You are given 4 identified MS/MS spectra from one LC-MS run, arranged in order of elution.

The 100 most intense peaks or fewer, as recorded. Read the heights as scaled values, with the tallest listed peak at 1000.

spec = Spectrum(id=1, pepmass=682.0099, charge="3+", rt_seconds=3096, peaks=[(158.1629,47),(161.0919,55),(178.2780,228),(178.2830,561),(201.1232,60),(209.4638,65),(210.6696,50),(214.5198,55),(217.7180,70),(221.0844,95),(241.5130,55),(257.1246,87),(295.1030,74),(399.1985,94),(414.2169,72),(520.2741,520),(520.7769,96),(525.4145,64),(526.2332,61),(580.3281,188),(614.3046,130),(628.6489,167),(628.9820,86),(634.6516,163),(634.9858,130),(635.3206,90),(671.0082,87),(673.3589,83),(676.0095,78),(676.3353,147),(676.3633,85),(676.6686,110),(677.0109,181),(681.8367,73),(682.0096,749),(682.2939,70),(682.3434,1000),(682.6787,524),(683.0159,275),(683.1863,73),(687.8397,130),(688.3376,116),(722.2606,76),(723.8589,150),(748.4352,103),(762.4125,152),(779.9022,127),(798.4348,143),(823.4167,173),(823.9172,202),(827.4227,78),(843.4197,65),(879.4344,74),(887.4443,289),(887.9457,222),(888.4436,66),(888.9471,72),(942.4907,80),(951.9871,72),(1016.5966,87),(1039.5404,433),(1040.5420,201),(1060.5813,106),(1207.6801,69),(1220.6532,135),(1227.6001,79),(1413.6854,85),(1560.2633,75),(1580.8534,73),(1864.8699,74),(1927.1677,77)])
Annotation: 843.4197: y7, 942.4907: y8 +V, 1039.5404: y9 +P, 520.2741: y9^2, 1227.6001: y11 +GM, 614.3046: y11^2, 687.8397: y12^2 +F, 779.9022: y14^2 +LA, 823.4167: y15^2 +S, 887.4443: y16^2 +Q, 634.6516: y17^3 +Q, 399.1985: b4, 676.0095: parent-H2O^3, 676.3353: parent-NH3^3, 682.0096: parent^3, 520.7769: y9^2+i, 634.9858: y17^3+i, 635.3206: y17^3+2i, 676.6686: parent-NH3^3+i, 682.3434: parent^3+i, 682.6787: parent^3+2i, 683.0159: parent^3+3i, 688.3376: y12^2+i, 823.9172: y15^2+i, 887.9457: y16^2+i, 888.4436: y16^2+2i, 888.9471: y16^2+3i, 1040.5420: y9+i
Assignment: AAQQSLAFGMPVSIEHTEK
Match confidence: 90%
Precursor mass error: -0.8 ppm
Observed mass: 2043.008 Da

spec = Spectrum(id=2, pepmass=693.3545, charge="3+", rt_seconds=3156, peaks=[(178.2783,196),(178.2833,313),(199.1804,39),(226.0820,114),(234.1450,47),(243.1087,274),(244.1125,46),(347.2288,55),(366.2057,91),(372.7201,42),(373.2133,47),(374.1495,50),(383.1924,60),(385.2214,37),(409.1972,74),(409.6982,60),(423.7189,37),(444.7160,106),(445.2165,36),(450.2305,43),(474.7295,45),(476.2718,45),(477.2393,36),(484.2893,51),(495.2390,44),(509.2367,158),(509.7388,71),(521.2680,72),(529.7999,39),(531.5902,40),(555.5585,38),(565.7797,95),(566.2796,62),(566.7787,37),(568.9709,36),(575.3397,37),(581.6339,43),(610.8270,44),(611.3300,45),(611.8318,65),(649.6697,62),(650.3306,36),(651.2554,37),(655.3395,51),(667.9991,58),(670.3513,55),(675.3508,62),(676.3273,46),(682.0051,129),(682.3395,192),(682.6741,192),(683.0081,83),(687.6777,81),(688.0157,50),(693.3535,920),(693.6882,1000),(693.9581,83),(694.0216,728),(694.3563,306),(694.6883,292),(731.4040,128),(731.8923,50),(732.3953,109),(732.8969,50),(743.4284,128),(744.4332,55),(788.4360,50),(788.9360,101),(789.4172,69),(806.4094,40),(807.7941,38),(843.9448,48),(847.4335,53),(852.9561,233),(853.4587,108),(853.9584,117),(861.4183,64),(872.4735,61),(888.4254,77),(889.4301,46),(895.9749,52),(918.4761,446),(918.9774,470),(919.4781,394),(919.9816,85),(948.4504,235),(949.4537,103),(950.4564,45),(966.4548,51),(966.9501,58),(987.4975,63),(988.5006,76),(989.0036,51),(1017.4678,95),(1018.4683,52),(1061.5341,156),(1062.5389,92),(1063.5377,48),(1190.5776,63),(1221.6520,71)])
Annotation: 234.1450: y2 +SK, 347.2288: y3 +I, 476.2718: y4 +E, 575.3397: y5 +V, 743.4284: y7 +PA, 872.4735: y8 +E, 610.8270: y11^2 +YGK, 675.3508: y12^2 +E, 731.8923: y13^2 +L, 788.4360: y14^2 +L, 852.9561: y15^2 +E, 568.9709: y15^3, 918.4761: y16^2 +M, 655.3395: y17^3 +Q, 243.1087: b2 +NQ, 374.1495: b3 +M, 843.9448: y15-H2O^2, 226.0820: b2-NH3, 687.6777: parent-NH3^3, 693.3535: parent^3, 244.1125: b2+i, 611.3300: y11^2+i, 611.8318: y11^2+2i, 688.0157: parent-NH3^3+i, 693.6882: parent^3+i, 694.0216: parent^3+2i, 694.3563: parent^3+3i, 744.4332: y7+i, 853.4587: y15^2+i, 853.9584: y15^2+2i, 918.9774: y16^2+i, 919.4781: y16^2+2i, 919.9816: y16^2+3i
Assignment: NQMELLEYGKEPAVEISK
Match confidence: 99%
Precursor mass error: +0.7 ppm
Observed mass: 2077.042 Da

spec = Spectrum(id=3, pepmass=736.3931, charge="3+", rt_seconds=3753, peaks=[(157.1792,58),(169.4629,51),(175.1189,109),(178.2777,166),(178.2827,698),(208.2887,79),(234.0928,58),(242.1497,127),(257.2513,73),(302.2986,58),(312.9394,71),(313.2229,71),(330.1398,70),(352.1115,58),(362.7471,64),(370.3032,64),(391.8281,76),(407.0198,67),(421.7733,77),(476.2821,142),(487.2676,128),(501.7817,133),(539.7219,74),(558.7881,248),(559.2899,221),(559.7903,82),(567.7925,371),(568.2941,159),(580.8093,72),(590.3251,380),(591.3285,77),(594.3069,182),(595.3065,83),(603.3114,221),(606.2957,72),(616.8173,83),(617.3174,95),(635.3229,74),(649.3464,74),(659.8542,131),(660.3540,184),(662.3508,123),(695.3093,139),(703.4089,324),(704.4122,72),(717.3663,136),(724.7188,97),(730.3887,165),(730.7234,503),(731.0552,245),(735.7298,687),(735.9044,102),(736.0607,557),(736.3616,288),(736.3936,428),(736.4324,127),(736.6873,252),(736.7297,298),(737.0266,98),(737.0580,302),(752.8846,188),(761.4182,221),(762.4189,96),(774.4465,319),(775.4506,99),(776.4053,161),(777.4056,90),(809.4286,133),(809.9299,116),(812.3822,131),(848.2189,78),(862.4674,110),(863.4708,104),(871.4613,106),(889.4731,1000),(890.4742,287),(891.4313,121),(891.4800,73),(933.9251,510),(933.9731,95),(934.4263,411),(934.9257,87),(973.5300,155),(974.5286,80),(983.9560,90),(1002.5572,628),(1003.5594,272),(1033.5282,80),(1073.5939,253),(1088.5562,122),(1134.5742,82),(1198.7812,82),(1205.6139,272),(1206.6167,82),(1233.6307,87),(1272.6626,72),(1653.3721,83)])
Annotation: 175.1189: y1 +R, 476.2821: y4 +TTV, 590.3251: y5 +N, 703.4089: y6 +L, 774.4465: y7 +A, 889.4731: y8 +D, 1002.5572: y9 +I, 501.7817: y9^2, 1073.5939: y10 +A, 662.3508: b6, 761.4182: b7 +V, 862.4674: b8 +T, 1033.5282: b10 +GN, 1134.5742: b11 +T, 567.7925: b11^2, 1205.6139: b12 +A, 603.3114: b12^2, 659.8542: b13^2 +I, 717.3663: b14^2 +D, 752.8846: b15^2 +A, 809.4286: b16^2 +L, 871.4613: y8-H2O, 558.7881: b11-H2O^2, 594.3069: b12-H2O^2, 730.3887: parent-H2O^3, 730.7234: parent-NH3^3, 736.3936: parent^3, 559.2899: b11-H2O^2+i, 559.7903: b11-H2O^2+2i, 568.2941: b11^2+i, 591.3285: y5+i, 660.3540: b13^2+i, 704.4122: y6+i, 731.0552: parent-NH3^3+i, 736.7297: parent^3+i, 737.0580: parent^3+2i, 762.4189: b7+i, 775.4506: y7+i, 809.9299: b16^2+i, 863.4708: b8+i, 890.4742: y8+i, 891.4800: y8+2i, 1003.5594: y9+i, 1206.6167: b12+i
Assignment: KADSIFVTGNTAIDALNTTVR
Match confidence: 99%
Precursor mass error: -0.9 ppm
Observed mass: 2206.157 Da

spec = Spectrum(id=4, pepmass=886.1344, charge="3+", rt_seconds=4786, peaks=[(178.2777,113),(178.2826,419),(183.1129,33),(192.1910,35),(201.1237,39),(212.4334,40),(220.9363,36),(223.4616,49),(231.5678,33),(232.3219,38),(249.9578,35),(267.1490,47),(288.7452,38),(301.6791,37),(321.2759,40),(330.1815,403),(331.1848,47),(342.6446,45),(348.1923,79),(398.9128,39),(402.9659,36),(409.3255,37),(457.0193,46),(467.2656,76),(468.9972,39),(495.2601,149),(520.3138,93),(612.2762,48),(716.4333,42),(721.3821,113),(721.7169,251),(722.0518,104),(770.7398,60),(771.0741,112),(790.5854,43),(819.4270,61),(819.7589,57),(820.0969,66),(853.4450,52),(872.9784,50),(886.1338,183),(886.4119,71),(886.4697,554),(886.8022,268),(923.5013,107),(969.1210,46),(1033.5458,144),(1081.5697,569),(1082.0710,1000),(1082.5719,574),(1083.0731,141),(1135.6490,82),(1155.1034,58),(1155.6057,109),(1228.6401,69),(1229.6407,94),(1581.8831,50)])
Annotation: 520.3138: y4, 716.4333: y6 +PV, 1135.6490: y10, 1081.5697: y19^2, 1155.1034: y20^2 +F, 1228.6401: y21^2 +F, 819.4270: y21^3, 201.1237: b2 +VT, 348.1923: b3 +F, 495.2601: b4 +F, 301.6791: y5-NH3^2, 183.1129: b2-H2O, 330.1815: b3-H2O, 467.2656: a4, 886.1338: parent^3, 331.1848: b3-H2O+i, 819.7589: y21^3+i, 820.0969: y21^3+2i, 886.4697: parent^3+i, 886.8022: parent^3+2i, 1082.0710: y19^2+i, 1082.5719: y19^2+2i, 1083.0731: y19^2+3i, 1155.6057: y20^2+i
Assignment: VTFFPGYTYGQFIGAYKPVPIYK
Match confidence: 90%
Precursor mass error: +1.4 ppm
Observed mass: 2655.381 Da

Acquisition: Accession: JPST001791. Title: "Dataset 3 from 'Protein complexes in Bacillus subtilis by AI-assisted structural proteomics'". The analysed material came from Bacillus subtilis subsp. subtilis str. 168. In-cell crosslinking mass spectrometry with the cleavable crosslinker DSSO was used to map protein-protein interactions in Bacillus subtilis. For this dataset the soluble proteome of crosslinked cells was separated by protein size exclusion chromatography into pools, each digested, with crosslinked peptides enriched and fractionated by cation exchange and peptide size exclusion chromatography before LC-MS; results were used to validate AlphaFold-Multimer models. Experimental condition: strain: 168; material: cells, soluble proteome; treatment: in-cell crosslinking with DSSO; extract: crosslinked peptides enriched by cation exchange and size exclusion chromatography. Enzyme used for proteolysis: trypsin. These spectra were measured on Orbitrap Fusion Lumos.